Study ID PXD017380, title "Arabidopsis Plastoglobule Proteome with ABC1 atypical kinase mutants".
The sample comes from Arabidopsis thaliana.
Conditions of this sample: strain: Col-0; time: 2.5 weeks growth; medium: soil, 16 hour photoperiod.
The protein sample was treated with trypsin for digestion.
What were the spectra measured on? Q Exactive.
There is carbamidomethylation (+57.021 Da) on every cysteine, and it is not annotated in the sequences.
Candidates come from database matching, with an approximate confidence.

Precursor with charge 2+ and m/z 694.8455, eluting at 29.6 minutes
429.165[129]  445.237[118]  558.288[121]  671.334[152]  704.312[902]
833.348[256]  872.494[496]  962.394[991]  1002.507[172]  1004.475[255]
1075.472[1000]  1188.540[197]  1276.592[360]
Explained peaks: 704.312 = y6; 833.348 = y7; 962.394 = y8; 1075.472 = y9; 1188.540 = y10
Candidate sequences:
1. ISIIEEPDSEEK: 90%
Elemental formula: C59H97N13O25
Error: +3.3 ppm
Share of listed intensity explained: 65%
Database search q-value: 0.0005
Measured neutral mass: 1387.676 Da
Order not fixed by the main ion series: I1-S2, P7-K12